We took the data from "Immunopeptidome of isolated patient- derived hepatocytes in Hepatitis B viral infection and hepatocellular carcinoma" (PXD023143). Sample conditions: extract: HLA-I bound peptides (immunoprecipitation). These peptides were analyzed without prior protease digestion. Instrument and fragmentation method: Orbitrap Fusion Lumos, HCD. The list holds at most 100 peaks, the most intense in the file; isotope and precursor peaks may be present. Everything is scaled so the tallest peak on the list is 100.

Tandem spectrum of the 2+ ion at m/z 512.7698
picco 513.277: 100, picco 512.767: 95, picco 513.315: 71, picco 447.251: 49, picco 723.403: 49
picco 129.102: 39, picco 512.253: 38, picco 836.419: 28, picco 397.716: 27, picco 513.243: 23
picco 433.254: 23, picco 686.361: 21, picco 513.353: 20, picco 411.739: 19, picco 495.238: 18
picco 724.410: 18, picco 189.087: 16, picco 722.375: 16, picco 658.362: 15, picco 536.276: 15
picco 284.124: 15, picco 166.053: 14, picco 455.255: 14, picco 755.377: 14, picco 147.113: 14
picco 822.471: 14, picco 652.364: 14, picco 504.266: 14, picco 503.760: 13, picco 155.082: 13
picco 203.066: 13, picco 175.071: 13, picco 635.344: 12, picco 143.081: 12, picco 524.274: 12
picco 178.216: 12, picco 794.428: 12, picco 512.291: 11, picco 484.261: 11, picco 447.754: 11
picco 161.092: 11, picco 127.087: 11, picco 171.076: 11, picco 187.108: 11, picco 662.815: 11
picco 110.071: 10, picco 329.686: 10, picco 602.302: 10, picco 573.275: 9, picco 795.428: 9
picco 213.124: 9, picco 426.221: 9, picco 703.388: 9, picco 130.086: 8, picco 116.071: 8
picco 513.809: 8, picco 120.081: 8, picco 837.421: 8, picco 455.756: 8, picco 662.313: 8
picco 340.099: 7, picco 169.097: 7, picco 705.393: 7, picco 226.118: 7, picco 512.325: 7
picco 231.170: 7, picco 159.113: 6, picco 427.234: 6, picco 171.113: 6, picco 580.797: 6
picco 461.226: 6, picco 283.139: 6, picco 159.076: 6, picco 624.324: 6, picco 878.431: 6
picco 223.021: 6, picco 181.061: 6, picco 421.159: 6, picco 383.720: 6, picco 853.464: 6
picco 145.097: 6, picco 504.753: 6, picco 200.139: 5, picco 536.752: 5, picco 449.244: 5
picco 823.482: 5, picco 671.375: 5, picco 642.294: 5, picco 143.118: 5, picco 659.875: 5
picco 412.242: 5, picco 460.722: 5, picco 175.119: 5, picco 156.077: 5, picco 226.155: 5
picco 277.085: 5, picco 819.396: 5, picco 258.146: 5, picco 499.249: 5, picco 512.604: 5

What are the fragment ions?
Imm-F 120.08; y1-H2O 129.10; y1-NH3 130.09; y1 147.11; a2 175.07; b2 203.07; y2-H2O 258.15; b3-H2O 284.12; y7 2+ 411.74; y7 2+ iso1 412.24; y8 2+ 455.26; y8 2+ iso1 455.76; p-H2O 2+ 503.76; p-H2O 2+ iso1 504.27; p 2+ 512.77; y4 524.27; y5-NH3 635.34; y5 652.36; y6-H2O 705.39; y6 723.40; y6 iso1 724.41; y7 822.47; y7 iso1 823.48; b8 878.43

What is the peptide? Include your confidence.
DSVAKTFEK
Confidence: high, 99%